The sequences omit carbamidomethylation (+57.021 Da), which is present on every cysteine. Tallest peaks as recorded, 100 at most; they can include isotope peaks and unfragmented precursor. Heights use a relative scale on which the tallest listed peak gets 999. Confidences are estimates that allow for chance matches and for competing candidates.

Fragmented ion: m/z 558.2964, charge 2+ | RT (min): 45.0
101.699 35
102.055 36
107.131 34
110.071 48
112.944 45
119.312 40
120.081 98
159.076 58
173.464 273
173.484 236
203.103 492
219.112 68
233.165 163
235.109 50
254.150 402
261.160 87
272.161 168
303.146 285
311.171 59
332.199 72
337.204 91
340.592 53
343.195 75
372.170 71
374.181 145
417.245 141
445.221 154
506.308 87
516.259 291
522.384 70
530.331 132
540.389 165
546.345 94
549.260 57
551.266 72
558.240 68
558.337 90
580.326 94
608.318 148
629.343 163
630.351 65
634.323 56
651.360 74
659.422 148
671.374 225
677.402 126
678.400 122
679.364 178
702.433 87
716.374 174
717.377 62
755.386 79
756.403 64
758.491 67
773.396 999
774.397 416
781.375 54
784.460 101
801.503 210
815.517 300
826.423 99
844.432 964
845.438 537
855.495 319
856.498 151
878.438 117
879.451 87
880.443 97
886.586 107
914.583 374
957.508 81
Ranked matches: {"ASIAGSIAAAHF": 0.99}
Chemical formula: C50H78N14O15
Monoisotopic mass: 1114.5771 Da
Bonds covered: 9 of 11
From protein: Fructose-bisphosphate aldolase (SJAG_03373, B6K424)
Location: 99-110
Species: Schizosaccharomyces japonicus
Measured neutral mass: 1114.578 Da
Specificity: one end was not made by the enzyme
Order taken from the database: A1-S2, H11-F12
Explained peaks: 773.396 is y8 | 844.432 is y9 | 845.438 is y9 iso1 | 774.397 is y8 iso1 | 254.150 is b3-18 | 516.259 is y5 | 303.146 is y2 | 671.374 is b8 | 716.374 is y7 | 272.161 is b3 | 629.343 is y6 | 445.221 is y4 | 374.181 is y3 | 826.423 is y9-18 | 120.081 is immonium F | 957.508 is y10 | 755.386 is y8-18 | 343.195 is b4 | 630.351 is y6 iso1 | 717.377 is y7 iso1 | 159.076 is b2 | 110.071 is immonium H

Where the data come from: The sample originates from Schizosaccharomyces japonicus. Sample details: material: vegetative cells; genotype: parental strain (untagged); treatment: no bait (parental control); extract: streptavidin enrichment of biotinylated proteins. The digesting enzyme was trypsin. Instrument: Orbitrap Fusion; fragmentation: HCD.